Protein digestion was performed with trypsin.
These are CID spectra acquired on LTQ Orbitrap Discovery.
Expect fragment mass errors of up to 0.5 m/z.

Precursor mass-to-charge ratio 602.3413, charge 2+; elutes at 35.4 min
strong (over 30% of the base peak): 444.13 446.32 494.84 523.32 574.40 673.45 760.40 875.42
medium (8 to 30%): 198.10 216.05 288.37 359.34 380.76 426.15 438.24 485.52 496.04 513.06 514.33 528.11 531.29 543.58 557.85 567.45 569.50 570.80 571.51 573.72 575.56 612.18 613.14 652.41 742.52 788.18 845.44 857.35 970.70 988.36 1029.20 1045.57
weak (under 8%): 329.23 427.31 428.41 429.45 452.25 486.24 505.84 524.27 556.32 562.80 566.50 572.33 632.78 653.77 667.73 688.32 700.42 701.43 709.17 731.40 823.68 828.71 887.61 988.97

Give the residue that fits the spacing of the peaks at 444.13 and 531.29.
The peaks are 87.16 apart, matching serine (S) with residue mass 87.03.

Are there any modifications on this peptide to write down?
Yes, specifically carbamidomethylation on the N-terminus.

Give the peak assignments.
y2: 288.37
y3: 359.34
y4: 446.32
y5: 574.40
y6: 673.45
y7: 760.40
y7++: 380.76
y8: 875.42
y8++: 438.24
y9: 988.36
y9++: 494.84
y10: 1045.57
y10++: 523.32
b2: 216.05
b3: 329.23
b4: 444.13
b5: 531.29
b8: 845.44
y5-H2O: 556.32
y7-H2O: 742.52
b2-H2O: 198.10
b4-H2O: 426.15
b5-H2O: 513.06
b6-H2O: 612.18
y5 isotope: 575.56
b6-H2O isotope: 613.14

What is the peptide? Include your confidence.
(+57.02)-TGLDSVKSALR 0.90

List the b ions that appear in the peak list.
b2, b3, b4, b5 and b8.